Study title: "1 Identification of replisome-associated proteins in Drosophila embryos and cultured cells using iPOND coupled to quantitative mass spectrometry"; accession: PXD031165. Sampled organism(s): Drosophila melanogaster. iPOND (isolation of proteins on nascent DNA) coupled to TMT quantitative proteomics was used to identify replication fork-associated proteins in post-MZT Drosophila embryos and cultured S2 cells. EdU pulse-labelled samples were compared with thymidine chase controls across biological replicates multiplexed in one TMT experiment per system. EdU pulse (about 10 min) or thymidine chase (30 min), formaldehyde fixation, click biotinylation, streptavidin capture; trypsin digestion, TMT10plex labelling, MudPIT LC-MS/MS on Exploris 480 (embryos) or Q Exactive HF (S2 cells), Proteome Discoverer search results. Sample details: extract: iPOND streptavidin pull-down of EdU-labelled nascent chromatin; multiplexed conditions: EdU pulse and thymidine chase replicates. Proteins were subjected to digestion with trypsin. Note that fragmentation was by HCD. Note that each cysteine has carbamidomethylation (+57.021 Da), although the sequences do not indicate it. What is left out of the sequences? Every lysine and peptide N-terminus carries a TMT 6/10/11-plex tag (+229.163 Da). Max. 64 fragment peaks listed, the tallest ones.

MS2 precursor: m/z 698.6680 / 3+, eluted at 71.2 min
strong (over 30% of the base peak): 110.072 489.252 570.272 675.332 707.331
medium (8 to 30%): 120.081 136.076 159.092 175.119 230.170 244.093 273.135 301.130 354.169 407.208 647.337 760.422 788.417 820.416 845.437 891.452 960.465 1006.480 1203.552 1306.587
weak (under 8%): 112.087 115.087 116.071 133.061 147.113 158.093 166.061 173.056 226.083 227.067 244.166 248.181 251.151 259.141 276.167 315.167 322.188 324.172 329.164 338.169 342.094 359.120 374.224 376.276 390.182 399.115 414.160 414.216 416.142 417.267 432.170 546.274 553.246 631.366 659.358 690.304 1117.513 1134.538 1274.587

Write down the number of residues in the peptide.
The peptide has 16 residues.

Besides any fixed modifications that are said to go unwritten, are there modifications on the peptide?
Modifications to report: none.

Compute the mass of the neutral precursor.
2092.982 Da = 3 × (m/z − 1.00728).

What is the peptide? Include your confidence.
GSDWLGDQDAIHYMTR
Reliability: 99%
Other possibilities: none close

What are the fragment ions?
110.072 immonium H | 112.087 immonium R-NH3 | 136.076 immonium Y | 158.093 y1-NH3+ | 159.092 immonium W | 173.056 internal GD | 175.119 y1+ | 230.170 tag ion | 244.093 internal DQ | 251.151 internal IH | 259.141 y2-NH3+ | 273.135 internal HY-CO | 276.167 y2+ | 301.130 internal HY | 322.188 internal AIH | 354.169 y5++ | 359.120 internal DQD | 374.224 b2+ | 390.182 y3-NH3+ | 407.208 y3+ | 414.216 internal IHY | 416.142 internal GDQD | 432.170 internal HYM | 489.252 b3+ | 553.246 y4-NH3+ | 570.272 y4+ | 647.337 a4+ | 675.332 b4+ | 690.304 y5-NH3+ | 707.331 y5+ | 760.422 a5+ | 788.417 b5+ | 820.416 y6+ | 845.437 b6+ | 891.452 y7+ | 960.465 b7+ | 1006.480 y8+ | 1117.513 y9-NH3+ | 1134.538 y9+ | 1203.552 b9+ | 1274.587 b10+ | 1306.587 y11+

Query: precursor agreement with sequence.
The deviation from the calculated m/z of 698.6686 is -0.8 ppm.